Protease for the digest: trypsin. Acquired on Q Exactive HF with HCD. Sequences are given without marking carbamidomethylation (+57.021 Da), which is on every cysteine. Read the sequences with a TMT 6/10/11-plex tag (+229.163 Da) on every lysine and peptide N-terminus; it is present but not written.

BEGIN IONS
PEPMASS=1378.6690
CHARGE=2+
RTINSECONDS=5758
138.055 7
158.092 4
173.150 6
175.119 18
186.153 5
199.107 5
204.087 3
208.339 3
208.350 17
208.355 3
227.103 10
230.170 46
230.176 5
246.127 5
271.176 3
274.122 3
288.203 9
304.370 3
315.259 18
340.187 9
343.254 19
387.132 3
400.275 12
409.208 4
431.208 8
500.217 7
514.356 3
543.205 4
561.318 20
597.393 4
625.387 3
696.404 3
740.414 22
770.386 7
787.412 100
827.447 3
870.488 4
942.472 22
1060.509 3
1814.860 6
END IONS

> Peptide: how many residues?
Residues: 23.

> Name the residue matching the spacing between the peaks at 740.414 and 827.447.
The distance between the peaks is 87.033, which fits the residue mass of serine (S), 87.032.

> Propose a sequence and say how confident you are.
LGPQDSDPTEANLESADPELCIR, probability 99%

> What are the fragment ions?
y1-NH3 (158.092), y1 (175.119), internal PT (199.107), internal PE (227.103), intact tag (230.170), internal LC-CO (246.127), y2-NH3 (271.176), internal LC (274.122), y2 (288.203), a1 (315.259), internal PEL (340.187), b1 (343.254), b2 (400.275), y3-NH3 (431.208), internal PELC (500.217), internal PQDSD (543.205), y4 (561.318), a4 (597.393), b4 (625.387), b5 (740.414), y6-NH3 (770.386), y6 (787.412), b6 (827.447), b7 (942.472), y9 (1060.509), y16 (1814.860)

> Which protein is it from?
Inverted formin-2 (INF2, Q27J81), residues 18 to 40.

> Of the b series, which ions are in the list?
b1, b2, b4, b5, b6 and b7.

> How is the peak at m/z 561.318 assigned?
m/z 561.318 is assigned as y4, that is, the last 4 residues (LCIR), charge 1+.